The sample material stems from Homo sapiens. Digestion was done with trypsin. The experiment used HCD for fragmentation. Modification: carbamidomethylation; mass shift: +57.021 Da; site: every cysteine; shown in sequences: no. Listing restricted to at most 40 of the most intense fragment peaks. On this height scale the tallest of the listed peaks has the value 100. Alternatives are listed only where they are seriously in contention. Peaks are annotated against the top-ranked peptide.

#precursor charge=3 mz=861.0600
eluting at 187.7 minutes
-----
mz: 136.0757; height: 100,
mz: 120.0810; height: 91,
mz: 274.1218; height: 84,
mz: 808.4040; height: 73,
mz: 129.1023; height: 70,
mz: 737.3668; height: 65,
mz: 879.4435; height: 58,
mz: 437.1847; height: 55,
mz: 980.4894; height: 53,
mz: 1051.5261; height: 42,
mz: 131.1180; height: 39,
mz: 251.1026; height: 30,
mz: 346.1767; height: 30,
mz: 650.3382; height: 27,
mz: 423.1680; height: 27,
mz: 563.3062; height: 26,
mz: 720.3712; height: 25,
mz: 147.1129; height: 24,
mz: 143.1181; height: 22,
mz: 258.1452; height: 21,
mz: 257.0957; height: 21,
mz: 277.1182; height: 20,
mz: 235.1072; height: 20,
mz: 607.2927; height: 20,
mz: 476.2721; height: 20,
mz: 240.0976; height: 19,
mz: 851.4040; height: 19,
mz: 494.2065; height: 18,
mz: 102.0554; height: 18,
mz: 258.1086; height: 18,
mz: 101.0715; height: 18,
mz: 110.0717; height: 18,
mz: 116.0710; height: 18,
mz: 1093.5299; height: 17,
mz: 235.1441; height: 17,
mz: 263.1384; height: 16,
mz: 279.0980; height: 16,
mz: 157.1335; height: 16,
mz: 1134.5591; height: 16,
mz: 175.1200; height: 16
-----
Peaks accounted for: 147.11 = y1, 476.27 = y4, 563.31 = y5, 650.34 = y6, 737.37 = y7, 808.40 = y8, 879.44 = y9, 274.12 = b2, 437.18 = b3, 607.29 = b5, 720.37 = b6, 129.10 = y1-H2O, 258.15 = y2-H2O, 235.14 = int(YV-CO), 240.10 = int(EQ-H2O), 258.11 = int(EQ), 263.14 = int(YV), 277.12 = int(FE), 423.17 = int(CYV), 494.21 = int(CYVA), 101.07 = Imm-Q, 102.06 = Imm-E, 120.08 = Imm-F, 136.08 = Imm-Y
Likeliest peptide: LCYVALDFEQEMAMAASSSSLEK picked at isotope +1 (0.85)
Modifications: only the fixed ones | Molecular formula: C110H174N26O39S3 | Measured neutral mass: 2580.158 Da (M+1 peak) | Order not fixed by the main ion series: L1-C2, V4-A5, D7-M14, S20-E22